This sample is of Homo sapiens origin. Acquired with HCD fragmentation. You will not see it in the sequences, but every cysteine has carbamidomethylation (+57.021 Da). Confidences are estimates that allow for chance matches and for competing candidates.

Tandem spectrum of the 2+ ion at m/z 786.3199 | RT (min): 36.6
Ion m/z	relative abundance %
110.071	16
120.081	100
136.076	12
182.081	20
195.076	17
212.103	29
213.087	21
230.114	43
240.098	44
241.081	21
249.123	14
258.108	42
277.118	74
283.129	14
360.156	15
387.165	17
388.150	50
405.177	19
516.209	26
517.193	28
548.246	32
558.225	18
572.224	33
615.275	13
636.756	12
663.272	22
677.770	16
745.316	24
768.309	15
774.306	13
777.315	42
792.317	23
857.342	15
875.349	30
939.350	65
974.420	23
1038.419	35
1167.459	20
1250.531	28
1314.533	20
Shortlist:
1. QEFEVM(ox)EDHAGTY [confident, 99%]
Formula: C67H94N16O26S | Mass error: +0.4 ppm | From protein: Microtubule-associated protein tau (MAPT, P10636) | Order not shown by the fragments: Q1-E2, H9-G11
Ions assigned:
m/z 110.07: imm(H)
m/z 120.08: imm(F)
m/z 136.08: imm(Y)
m/z 182.08: y1
m/z 230.11: a2
m/z 240.10: b2-H2O
m/z 241.08: b2-NH3
m/z 249.12: internal-EF-CO
m/z 258.11: b2
m/z 277.12: internal-EF
m/z 283.13: y2
m/z 387.17: b3-H2O
m/z 388.15: b3-NH3
m/z 405.18: b3
m/z 516.21: b4-H2O
m/z 517.19: b4-NH3
m/z 548.25: y5
m/z 572.22: b9-H2O 2+
m/z 615.28: b5-H2O
m/z 663.27: y6
m/z 774.31: y7-H2O
m/z 777.32: precursor-H2O 2+
m/z 792.32: y7
m/z 875.35: y8-CH4SO
m/z 939.35: y8
m/z 974.42: y9-CH4SO
m/z 1038.42: y9
m/z 1167.46: y10
m/z 1250.53: y11-CH4SO
m/z 1314.53: y11